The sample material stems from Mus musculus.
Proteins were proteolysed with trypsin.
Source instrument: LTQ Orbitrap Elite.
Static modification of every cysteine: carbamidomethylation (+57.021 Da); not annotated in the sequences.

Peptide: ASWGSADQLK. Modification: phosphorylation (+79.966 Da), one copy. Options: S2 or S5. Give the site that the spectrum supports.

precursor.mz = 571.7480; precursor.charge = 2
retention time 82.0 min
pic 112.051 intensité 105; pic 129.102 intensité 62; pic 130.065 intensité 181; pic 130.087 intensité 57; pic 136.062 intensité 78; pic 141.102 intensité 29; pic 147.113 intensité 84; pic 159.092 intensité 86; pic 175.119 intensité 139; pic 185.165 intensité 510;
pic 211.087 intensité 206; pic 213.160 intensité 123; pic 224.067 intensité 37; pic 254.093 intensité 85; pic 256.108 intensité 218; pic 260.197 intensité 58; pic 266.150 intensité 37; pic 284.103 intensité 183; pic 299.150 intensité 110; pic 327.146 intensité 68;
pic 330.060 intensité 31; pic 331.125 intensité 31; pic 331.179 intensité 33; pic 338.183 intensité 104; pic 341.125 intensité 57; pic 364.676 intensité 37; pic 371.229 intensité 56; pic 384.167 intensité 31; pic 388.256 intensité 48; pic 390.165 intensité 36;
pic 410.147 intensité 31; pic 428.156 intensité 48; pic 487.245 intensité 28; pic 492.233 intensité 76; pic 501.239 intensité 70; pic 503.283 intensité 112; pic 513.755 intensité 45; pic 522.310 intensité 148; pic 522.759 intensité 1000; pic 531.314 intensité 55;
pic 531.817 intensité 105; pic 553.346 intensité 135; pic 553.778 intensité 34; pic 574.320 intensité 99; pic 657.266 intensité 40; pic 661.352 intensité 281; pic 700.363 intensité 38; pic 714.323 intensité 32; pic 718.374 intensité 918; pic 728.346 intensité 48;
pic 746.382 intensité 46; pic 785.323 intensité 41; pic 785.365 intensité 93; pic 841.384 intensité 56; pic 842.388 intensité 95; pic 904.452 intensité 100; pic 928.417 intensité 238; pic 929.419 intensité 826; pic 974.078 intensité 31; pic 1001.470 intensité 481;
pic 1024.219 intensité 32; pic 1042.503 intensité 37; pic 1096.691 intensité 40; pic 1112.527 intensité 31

The site turns out to be S2: AS[+79.9663]WGSADQLK. The assignment to S2 agrees with y6 at 661.352, y7 at 718.374 and y8 at 904.452, while the assignment to S5 does not.

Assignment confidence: 99%
Fragment matches: 129.102 -> y1-18; 130.087 -> y1-17; 147.113 -> y1; 159.092 -> Imm-W; 260.197 -> y2; 327.146 -> b3-98; 331.125 -> int GSAD; 331.179 -> y6^2+; 371.229 -> y3-17; 384.167 -> b4-98; 388.256 -> y3; 487.245 -> y9-98^2+; 503.283 -> y4; 522.759 -> prec-98^2+; 574.320 -> y5; 657.266 -> b7-98; 661.352 -> y6; 700.363 -> y7-18; 718.374 -> y7; 785.323 -> b8-98; 904.452 -> y8